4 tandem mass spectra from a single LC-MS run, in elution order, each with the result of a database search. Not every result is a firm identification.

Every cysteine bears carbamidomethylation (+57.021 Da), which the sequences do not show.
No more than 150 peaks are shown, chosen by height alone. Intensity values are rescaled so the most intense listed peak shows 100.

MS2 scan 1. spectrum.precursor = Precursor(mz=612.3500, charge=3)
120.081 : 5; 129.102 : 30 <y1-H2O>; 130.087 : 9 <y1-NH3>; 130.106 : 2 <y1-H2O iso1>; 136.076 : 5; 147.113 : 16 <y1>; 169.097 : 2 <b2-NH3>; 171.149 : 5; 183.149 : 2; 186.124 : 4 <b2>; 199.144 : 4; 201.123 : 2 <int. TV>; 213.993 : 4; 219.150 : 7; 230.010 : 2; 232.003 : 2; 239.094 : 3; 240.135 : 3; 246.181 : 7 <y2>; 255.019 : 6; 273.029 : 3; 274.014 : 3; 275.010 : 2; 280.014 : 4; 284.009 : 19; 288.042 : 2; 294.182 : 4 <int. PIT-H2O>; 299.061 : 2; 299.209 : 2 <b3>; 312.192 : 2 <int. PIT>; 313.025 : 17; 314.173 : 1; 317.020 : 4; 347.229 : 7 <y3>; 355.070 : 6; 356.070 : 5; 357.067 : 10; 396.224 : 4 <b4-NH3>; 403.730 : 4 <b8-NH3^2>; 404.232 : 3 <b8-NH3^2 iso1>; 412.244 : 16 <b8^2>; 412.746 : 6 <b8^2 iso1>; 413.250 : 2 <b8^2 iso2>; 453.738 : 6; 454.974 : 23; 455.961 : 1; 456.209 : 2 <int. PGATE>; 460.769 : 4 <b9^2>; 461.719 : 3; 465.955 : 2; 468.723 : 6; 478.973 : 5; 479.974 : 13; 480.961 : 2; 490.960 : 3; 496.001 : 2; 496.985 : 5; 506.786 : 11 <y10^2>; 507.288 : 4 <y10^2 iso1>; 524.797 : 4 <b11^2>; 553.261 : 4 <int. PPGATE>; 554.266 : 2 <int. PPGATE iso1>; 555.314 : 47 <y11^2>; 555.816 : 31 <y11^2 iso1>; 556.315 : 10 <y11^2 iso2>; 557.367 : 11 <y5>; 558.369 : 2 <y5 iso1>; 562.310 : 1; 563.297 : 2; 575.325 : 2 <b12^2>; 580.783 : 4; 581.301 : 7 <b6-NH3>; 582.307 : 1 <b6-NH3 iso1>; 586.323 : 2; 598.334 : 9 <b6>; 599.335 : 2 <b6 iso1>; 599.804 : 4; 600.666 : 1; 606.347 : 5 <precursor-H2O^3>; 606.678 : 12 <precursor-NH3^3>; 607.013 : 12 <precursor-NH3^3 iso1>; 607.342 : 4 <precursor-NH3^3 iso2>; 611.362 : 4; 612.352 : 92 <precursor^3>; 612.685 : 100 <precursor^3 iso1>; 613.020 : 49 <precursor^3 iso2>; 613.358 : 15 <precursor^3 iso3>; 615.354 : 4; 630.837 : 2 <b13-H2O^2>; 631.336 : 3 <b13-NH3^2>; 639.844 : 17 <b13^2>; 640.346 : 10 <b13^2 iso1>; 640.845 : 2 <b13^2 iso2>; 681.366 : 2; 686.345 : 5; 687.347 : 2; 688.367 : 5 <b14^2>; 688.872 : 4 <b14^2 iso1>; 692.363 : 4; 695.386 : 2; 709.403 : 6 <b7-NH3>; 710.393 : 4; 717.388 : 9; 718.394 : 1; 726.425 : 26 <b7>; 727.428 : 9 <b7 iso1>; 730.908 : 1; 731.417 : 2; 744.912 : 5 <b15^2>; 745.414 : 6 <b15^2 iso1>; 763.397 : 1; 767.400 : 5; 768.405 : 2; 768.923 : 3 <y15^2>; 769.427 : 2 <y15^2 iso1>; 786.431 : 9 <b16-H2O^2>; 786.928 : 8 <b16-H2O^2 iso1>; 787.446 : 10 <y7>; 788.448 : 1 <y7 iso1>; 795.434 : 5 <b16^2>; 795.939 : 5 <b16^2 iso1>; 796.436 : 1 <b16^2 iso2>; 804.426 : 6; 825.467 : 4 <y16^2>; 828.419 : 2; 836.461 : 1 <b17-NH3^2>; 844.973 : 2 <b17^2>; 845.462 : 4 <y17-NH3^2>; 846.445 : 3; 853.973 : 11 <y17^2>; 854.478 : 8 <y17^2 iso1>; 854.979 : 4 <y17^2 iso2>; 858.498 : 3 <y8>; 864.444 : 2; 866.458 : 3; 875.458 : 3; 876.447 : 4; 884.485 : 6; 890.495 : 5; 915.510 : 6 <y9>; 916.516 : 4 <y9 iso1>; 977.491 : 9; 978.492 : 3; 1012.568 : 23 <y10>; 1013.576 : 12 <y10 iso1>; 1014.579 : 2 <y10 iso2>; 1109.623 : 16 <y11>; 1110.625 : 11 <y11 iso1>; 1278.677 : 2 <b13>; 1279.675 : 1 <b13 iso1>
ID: KGLNGQKPPGATEPITVK
Assignment confidence: confident, 99%
Formula: C81H139N23O25
Species: Homo sapiens

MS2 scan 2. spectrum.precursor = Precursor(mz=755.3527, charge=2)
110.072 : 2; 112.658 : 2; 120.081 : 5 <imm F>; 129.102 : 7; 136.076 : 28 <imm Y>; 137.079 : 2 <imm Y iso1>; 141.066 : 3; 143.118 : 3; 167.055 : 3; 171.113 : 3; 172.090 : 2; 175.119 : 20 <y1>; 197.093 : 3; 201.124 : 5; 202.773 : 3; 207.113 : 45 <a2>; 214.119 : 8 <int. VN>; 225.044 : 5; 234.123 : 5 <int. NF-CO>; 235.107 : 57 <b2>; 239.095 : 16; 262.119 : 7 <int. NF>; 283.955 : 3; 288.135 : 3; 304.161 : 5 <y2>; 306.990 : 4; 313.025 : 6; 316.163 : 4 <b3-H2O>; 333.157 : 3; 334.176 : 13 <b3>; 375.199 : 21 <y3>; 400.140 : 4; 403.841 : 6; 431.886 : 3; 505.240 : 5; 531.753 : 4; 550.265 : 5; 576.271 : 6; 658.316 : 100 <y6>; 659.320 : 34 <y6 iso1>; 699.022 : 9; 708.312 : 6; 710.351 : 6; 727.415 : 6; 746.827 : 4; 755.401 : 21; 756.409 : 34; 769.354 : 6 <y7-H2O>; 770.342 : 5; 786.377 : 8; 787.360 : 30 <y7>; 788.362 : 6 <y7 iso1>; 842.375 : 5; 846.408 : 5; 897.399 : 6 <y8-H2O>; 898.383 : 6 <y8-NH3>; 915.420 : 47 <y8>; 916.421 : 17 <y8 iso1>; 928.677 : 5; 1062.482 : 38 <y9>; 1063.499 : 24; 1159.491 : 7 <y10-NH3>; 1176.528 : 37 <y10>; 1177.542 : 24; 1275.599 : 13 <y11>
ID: AYVNFQQ[Deamidated]PADAER
Assignment confidence: fairly confident, 90%
Other contenders: AYVNFQ[Deamidated]QPADAER (doubtful, 5%)
These differ only in where the modification sits.
Formula: C66H96N18O23

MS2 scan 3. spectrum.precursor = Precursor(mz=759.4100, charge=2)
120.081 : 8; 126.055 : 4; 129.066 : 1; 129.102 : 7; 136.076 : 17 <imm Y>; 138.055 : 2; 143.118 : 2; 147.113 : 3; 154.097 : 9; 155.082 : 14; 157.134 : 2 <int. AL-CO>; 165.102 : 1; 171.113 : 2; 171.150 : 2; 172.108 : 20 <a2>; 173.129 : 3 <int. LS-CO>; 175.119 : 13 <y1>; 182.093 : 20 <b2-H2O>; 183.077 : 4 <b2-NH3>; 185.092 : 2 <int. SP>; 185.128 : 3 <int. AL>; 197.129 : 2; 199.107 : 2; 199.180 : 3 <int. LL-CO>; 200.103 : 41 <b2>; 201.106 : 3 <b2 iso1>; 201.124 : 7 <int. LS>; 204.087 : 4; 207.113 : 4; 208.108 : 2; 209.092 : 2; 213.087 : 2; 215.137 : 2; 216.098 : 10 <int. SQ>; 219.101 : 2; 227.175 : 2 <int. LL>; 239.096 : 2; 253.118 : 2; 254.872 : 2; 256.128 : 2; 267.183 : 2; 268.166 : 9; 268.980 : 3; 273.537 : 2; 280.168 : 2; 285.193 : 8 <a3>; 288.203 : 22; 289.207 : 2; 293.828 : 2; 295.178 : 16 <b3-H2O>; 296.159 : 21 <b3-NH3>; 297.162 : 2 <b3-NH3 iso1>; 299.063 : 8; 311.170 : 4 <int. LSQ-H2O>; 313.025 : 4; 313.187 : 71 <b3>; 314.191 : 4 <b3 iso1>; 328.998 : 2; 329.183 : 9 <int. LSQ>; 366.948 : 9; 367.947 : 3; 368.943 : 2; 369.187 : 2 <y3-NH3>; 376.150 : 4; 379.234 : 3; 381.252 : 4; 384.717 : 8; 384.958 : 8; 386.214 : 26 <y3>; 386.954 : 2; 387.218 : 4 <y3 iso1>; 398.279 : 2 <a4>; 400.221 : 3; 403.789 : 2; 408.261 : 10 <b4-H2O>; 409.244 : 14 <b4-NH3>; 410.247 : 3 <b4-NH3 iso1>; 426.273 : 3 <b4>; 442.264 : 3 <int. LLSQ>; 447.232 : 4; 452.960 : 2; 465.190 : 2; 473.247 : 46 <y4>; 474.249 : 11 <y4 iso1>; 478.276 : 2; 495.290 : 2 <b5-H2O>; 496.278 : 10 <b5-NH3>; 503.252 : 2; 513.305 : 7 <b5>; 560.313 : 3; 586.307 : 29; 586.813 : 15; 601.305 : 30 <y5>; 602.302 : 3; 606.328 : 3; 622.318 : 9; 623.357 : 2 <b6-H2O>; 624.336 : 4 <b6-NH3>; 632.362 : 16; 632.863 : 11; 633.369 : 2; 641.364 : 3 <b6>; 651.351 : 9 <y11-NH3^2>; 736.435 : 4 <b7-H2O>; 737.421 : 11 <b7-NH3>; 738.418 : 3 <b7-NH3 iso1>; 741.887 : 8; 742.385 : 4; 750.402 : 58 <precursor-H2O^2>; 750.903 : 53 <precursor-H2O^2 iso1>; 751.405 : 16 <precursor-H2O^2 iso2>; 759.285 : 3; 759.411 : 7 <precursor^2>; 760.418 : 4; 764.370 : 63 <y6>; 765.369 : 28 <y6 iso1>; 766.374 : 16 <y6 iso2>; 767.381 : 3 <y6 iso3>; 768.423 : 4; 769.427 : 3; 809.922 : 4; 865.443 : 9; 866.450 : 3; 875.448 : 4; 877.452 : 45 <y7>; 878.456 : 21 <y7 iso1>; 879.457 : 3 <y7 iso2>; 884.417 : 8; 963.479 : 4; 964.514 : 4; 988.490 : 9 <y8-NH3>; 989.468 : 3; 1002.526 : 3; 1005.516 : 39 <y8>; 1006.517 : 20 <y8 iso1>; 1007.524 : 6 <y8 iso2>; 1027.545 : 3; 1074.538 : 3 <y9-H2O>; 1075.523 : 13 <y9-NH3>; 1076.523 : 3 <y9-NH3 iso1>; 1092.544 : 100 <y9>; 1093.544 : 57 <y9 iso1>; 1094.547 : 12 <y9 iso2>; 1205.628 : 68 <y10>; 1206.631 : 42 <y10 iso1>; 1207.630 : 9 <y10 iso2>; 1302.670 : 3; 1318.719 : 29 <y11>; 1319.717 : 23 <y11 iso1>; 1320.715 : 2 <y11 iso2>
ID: QALLSQLYQSPNR
Assignment confidence: tentative, 50%
Other contenders: QAILSQLYQSPNR (tentative, 50%)
These differ only by I and L, which have the same mass.

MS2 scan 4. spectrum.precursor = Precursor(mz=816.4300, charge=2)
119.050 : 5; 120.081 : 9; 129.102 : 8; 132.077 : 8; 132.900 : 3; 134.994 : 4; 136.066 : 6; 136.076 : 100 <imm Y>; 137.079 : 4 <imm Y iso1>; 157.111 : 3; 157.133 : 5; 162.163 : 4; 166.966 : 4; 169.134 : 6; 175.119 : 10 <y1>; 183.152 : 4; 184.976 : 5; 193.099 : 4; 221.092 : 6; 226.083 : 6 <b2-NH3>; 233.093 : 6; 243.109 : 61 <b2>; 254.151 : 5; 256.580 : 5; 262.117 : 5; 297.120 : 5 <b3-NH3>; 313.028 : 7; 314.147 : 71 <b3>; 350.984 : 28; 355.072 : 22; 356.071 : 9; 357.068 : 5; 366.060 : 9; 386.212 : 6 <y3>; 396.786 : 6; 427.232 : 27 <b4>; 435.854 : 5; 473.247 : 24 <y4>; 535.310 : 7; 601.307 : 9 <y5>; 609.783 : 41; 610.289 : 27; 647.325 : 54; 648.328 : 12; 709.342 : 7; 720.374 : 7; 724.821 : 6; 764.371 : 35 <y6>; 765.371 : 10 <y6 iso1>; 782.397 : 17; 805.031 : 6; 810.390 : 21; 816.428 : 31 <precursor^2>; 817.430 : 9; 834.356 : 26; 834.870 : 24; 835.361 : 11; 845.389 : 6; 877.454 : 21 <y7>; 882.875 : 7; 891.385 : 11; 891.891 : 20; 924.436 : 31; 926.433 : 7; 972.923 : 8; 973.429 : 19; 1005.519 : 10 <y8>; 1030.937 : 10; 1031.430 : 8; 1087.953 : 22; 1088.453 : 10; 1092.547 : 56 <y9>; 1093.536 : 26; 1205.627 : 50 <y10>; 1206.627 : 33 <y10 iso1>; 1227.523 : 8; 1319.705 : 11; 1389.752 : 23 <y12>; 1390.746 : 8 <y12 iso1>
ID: NQAILSQLYQSPNR
Assignment confidence: confident, 99%
Formula: C70H114N22O23
Species: Homo sapiens

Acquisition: The material is from Homo sapiens. Dissociation method: HCD.